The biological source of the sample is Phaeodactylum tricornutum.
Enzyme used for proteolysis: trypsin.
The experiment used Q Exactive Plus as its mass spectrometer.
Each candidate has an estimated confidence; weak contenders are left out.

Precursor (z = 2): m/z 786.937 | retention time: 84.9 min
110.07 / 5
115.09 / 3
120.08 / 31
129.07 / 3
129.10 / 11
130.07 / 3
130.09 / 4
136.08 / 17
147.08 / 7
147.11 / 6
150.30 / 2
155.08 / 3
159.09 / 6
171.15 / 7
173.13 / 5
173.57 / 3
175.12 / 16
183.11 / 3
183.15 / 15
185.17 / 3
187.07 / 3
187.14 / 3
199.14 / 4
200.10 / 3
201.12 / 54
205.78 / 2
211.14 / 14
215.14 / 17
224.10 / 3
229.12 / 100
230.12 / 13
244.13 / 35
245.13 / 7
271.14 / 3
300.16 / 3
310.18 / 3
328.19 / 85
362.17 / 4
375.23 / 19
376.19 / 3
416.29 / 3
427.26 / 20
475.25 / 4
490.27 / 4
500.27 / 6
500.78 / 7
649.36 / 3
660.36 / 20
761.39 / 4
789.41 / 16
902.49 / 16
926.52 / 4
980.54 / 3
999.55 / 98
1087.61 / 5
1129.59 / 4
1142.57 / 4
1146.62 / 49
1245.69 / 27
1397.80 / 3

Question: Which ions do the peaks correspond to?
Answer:
175.12,y1
375.23,y3
490.27,y4
660.36,y6
789.41,y7
902.49,y8
999.55,y9
500.27,y9^2
1146.62,y10
1245.69,y11
229.12,b2
328.19,b3
427.26,b4
245.13,y2-17
1129.59,y10-17
310.18,b3-18
201.12,a2
171.15,int(VV-28)
183.15,int(PI-28)
187.07,int(EG)
199.14,int(VV)
211.14,int(PI)
300.16,int(IEG)
120.08,Imm-F
500.78,y9^2 M+1

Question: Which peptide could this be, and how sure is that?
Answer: DLVVFPIEGLDLSR
Conf.: high, 99%